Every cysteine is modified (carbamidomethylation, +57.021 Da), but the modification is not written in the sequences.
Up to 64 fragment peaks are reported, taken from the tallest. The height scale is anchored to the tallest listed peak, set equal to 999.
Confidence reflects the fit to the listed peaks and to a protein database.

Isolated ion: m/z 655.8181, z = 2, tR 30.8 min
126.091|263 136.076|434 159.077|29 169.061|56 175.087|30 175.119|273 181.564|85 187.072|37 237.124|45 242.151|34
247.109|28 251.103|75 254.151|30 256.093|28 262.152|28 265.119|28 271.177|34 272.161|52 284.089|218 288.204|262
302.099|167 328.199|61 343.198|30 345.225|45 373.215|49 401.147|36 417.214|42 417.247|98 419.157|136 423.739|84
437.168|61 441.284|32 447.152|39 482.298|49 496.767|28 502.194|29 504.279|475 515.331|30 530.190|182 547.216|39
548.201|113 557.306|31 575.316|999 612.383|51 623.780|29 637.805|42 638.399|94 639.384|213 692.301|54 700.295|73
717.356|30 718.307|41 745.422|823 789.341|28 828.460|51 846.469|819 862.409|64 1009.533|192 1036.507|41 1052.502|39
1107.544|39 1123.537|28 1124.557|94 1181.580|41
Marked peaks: 126.091 Imm-K(ac)-NH3, 136.076 Imm-Y, 159.077 a2, 169.061 b2-H2O, 175.119 y1, 187.072 b2, 237.124 internal YT-CO, 242.151 internal K(ac)A, 247.109 internal YT-H2O, 254.151 internal TK(ac)-H2O, 265.119 internal YT, 271.177 y2-NH3, 272.161 internal TK(ac), 284.089 b3-H2O, 288.204 y2, 302.099 b3, 343.198 internal TK(ac)A, 373.215 y6^2, 417.247 y3, 423.739 y7^2, 437.168 internal GDYT, 447.152 b4-H2O, 504.279 y4, 548.201 b5-H2O, 557.306 y5-H2O, 575.316 y5, 718.307 b6-H2O, 745.422 y6, 789.341 b7-H2O, 828.460 y7-H2O, 846.469 y7, 1009.533 y8, 1107.544 y9-NH3, 1124.557 y9, 1181.580 y10
Top hit: EGDYTK(ac)ASELR 0.99
PTMs: acetylation on K6
Precursor mass error: +5.1 ppm
Bonds covered: 10 of 10
Species: Saccharomyces cerevisiae
Observed mass: 1309.622 Da
Stretches of unproven order: none

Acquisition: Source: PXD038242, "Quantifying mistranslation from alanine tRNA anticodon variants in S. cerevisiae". The biological material was derived from Saccharomyces cerevisiae. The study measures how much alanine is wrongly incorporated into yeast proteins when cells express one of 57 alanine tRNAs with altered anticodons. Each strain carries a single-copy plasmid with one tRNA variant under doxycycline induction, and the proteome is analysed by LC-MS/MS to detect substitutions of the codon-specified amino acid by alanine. Experimental condition: material: cells; medium: medium lacking leucine and uracil. Protease: trypsin. The instrument was Orbitrap Eclipse, and the fragmentation method was HCD.